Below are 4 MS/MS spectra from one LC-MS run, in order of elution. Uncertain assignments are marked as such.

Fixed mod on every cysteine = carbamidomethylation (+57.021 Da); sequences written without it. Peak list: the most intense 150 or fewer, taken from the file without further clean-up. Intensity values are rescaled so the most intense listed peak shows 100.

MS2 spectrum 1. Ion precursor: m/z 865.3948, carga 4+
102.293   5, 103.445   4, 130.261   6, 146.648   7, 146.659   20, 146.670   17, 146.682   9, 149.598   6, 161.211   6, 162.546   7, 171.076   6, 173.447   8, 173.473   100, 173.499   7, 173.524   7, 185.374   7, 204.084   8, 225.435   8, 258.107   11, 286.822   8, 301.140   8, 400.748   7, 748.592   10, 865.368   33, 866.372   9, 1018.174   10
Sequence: no reliable match

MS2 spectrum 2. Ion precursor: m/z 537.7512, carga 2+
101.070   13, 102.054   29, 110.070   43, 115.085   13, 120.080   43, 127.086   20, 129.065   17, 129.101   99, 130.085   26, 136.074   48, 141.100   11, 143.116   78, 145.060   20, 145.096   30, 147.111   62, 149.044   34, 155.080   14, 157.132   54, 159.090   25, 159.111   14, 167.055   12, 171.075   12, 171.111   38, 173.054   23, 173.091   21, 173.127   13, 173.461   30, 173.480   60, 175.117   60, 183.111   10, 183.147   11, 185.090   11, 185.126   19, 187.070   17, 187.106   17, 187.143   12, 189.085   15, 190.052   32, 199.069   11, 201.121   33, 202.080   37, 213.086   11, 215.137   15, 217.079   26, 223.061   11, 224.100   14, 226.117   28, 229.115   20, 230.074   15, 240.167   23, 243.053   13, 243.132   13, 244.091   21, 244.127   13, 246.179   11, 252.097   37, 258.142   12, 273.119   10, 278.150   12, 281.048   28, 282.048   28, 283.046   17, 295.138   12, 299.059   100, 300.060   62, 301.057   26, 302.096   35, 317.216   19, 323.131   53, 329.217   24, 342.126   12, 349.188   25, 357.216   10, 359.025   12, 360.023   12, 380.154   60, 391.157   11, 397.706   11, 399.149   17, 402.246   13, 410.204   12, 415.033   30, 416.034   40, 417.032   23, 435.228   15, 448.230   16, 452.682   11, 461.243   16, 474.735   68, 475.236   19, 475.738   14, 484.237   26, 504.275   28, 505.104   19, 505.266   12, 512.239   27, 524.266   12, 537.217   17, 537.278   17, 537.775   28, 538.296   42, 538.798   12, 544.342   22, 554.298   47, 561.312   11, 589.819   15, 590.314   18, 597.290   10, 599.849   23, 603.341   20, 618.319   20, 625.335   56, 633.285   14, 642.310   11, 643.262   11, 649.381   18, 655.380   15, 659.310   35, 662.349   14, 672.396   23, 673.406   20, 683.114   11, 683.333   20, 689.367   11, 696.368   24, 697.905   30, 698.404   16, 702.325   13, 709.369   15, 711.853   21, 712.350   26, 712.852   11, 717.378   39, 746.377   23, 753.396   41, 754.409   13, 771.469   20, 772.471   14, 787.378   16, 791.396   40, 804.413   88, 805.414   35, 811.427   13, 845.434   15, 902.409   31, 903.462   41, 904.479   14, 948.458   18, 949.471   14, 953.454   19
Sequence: ATDQFYAMK, probability 0.90
Labelled peaks: 147.111 -> y1, 278.150 -> y2, 349.188 -> y3, 659.310 -> y5, 787.378 -> y6, 902.409 -> y7, 173.091 -> b2, 129.101 -> y1-H2O, 130.085 -> y1-NH3, 155.080 -> b2-H2O, 399.149 -> b4-NH3, 145.096 -> a2, 101.070 -> imm. Q, 120.080 -> imm. F, 136.074 -> imm. Y

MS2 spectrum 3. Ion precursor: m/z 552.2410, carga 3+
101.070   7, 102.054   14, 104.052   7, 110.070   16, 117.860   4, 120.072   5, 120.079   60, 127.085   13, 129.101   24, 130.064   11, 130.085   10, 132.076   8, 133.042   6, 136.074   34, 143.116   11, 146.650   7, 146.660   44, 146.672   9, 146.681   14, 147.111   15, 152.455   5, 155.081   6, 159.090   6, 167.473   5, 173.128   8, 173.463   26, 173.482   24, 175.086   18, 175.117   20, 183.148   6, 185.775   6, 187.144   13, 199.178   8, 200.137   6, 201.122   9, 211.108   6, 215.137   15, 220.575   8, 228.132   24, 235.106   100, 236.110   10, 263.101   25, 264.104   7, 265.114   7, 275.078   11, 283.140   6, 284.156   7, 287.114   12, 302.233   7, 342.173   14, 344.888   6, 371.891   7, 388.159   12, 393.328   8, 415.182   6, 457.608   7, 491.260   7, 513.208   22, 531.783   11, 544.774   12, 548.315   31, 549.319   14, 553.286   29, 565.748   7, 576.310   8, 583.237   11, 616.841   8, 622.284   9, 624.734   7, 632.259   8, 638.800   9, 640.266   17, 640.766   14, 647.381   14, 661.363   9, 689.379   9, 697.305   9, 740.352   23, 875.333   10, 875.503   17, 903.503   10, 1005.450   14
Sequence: DFINCLQNHPEHM, probability 0.99
Labelled peaks: 287.114 -> y2, 513.208 -> y4, 583.237 -> y9++, 640.266 -> y10++, 263.101 -> b2, 1005.450 -> b8, 632.259 -> y5-H2O, 875.333 -> y7-NH3, 235.106 -> a2, 388.159 -> internal INC, 101.070 -> imm. Q, 102.054 -> imm. E, 104.052 -> imm. M, 110.070 -> imm. H, 120.079 -> imm. F, 133.042 -> imm. C(cam), 236.110 -> a2 isotope, 264.104 -> b2 isotope, 640.766 -> y10++ isotope

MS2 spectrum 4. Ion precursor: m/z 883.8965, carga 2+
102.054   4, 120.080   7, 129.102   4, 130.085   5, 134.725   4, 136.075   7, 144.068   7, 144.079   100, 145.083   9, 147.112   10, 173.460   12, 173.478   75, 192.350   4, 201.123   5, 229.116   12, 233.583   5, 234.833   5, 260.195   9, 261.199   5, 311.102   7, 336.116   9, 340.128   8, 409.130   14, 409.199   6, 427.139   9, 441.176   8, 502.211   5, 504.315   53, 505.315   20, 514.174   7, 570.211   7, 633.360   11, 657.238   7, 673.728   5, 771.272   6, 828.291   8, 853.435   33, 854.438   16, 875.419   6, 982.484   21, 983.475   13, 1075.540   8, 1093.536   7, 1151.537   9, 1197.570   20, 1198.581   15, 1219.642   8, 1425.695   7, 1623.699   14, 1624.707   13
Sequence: no confident match

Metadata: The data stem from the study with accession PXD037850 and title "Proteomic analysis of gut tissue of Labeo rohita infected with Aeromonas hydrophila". The analysed material came from Labeo rohita. Conditions of this sample: material: intestine tissue; treatment: vehicle (PBS injection); time: 48 hours post infection. Cleaved with trypsin. Instrument = Orbitrap Fusion; fragmentation = HCD.